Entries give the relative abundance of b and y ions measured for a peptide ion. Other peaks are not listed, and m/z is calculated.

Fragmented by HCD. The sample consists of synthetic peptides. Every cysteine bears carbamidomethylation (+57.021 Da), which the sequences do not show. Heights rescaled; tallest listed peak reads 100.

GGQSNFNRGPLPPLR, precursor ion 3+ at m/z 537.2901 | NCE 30
{115.050, 10} "b2"
{175.119, 10} "y1"
{241.658, 12} "y4^2+"
{243.109, 6} "b3"
{330.141, 3} "b4"
{385.256, 9} "y3"
{453.288, 1} "y8^2+"
{482.309, 49} "y4"
{510.309, 19} "y9^2+"
{583.843, 38} "y10^2+"
{595.393, 4} "y5"
{640.865, 38} "y11^2+"
{684.381, 100} "y12^2+"
{692.445, 4} "y6"
{748.410, 8} "y13^2+"
{749.467, 7} "y7"
{918.418, 3} "b9"

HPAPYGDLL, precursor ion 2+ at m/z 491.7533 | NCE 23
{132.102, 45} "y1"
{235.119, 7} "b2"
{245.186, 15} "y2"
{306.156, 4} "b3"
{312.150, 1} "b6^2+"
{369.664, 11} "b7^2+"
{403.209, 7} "b4"
{426.206, 3} "b8^2+"
{566.272, 10} "b5"
{623.294, 3} "b6"
{738.321, 100} "b7"
{851.405, 71} "b8"

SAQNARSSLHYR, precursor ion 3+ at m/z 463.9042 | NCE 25
{159.076, 17} "b2"
{175.119, 2} "y1"
{238.124, 5} "y3^2+"
{287.135, 2} "b3"
{294.666, 2} "y4^2+"
{314.662, 1} "b6^2+"
{338.182, 4} "y2"
{401.694, 1} "b8^2+"
{458.236, 28} "b9^2+"
{459.749, 4} "y7^2+"
{475.241, 7} "y3"
{495.267, 10} "y8^2+"
{526.765, 1} "b10^2+"
{552.289, 38} "y9^2+"
{588.325, 2} "y4"
{608.297, 11} "b11^2+"
{616.318, 100} "y10^2+"
{651.837, 14} "y11^2+"
{762.389, 1} "y6"
{802.380, 2} "b8"
{915.464, 2} "b9"

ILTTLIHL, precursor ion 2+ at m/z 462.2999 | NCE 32
{132.102, 1} "y1"
{227.175, 22} "b2"
{269.161, 100} "y2"
{328.223, 3} "b3"
{382.245, 18} "y3"
{396.753, 6} "b7^2+"
{429.271, 9} "b4"
{495.329, 8} "y4"
{542.355, 2} "b5"
{596.377, 11} "y5"
{697.424, 47} "y6"
{792.498, 8} "b7"
{810.508, 12} "y7"

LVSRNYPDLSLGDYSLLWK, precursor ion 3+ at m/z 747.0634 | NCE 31
{147.113, 15} "y1"
{213.160, 17} "b2"
{333.192, 38} "y2"
{446.276, 18} "y3"
{456.293, 2} "b4"
{473.243, 11} "b8^2+"
{529.785, 9} "b9^2+"
{559.360, 6} "y4"
{570.336, 6} "b5"
{573.301, 10} "b10^2+"
{646.392, 13} "y5"
{733.399, 27} "b6"
{809.456, 24} "y6"
{924.483, 23} "y7"
{945.479, 61} "b8"
{981.504, 100} "y8"
{1014.015, 15} "y17^2+"
{1058.563, 18} "b9"
{1094.588, 22} "y9"
{1145.595, 32} "b10"
{1181.620, 24} "y10"
{1294.704, 2} "y11"

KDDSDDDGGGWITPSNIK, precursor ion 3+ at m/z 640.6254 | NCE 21
{147.113, 3} "y1"
{279.666, 9} "y5^2+"
{330.190, 16} "y6^2+"
{386.732, 11} "y7^2+"
{453.160, 3} "b9^2+"
{461.272, 2} "y4"
{479.771, 8} "y8^2+"
{481.670, 3} "b10^2+"
{558.325, 64} "y5"
{561.215, 20} "b5"
{574.710, 47} "b11^2+"
{631.252, 16} "b12^2+"
{659.372, 100} "y6"
{681.776, 23} "b13^2+"
{772.456, 61} "y7"
{791.269, 3} "b7"
{848.290, 2} "b8"
{905.312, 8} "b9"
{958.536, 3} "y8"
{962.333, 39} "b10"
{1148.413, 47} "b11"
{1261.497, 5} "b12"

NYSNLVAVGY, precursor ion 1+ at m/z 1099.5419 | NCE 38
{182.081, 7} "y1"
{239.103, 10} "y2"
{278.114, 100} "b2"
{338.171, 3} "y3"
{365.146, 44} "b3"
{479.188, 19} "b4"
{592.273, 55} "b5"
{691.341, 7} "b6"
{762.378, 3} "b7"

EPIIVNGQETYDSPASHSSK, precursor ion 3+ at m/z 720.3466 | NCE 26
{227.103, 2} "b2"
{321.177, 5} "y3"
{340.187, 2} "b3"
{357.182, 5} "y7^2+"
{400.698, 5} "y8^2+"
{453.271, 2} "b4"
{458.236, 3} "y4"
{539.744, 3} "y10^2+"
{545.268, 4} "y5"
{552.339, 3} "b5"
{590.267, 2} "y11^2+"
{654.789, 4} "y12^2+"
{713.358, 15} "y7"
{718.818, 4} "y13^2+"
{747.329, 31} "y14^2+"
{800.390, 15} "y8"
{804.350, 90} "y15^2+"
{853.884, 100} "y16^2+"
{910.427, 33} "y17^2+"
{915.417, 16} "y9"
{966.969, 14} "y18^2+"
{980.505, 3} "b9"
{1078.480, 13} "y10"
{1179.528, 8} "y11"
{1308.570, 5} "y12"

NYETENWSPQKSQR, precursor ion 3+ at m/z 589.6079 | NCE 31
{175.119, 11} "y1"
{278.114, 25} "b2"
{303.178, 5} "y2"
{372.212, 28} "y6^2+"
{390.210, 28} "y3"
{407.156, 18} "b3"
{415.728, 18} "y7^2+"
{508.767, 13} "y8^2+"
{518.305, 14} "y4"
{565.789, 35} "y9^2+"
{630.310, 30} "y10^2+"
{646.363, 6} "y5"
{680.834, 92} "y11^2+"
{743.416, 100} "y6"
{745.355, 96} "y12^2+"
{826.887, 13} "y13^2+"
{830.448, 64} "y7"
{1016.527, 16} "y8"
{1130.570, 11} "y9"
{1259.613, 2} "y10"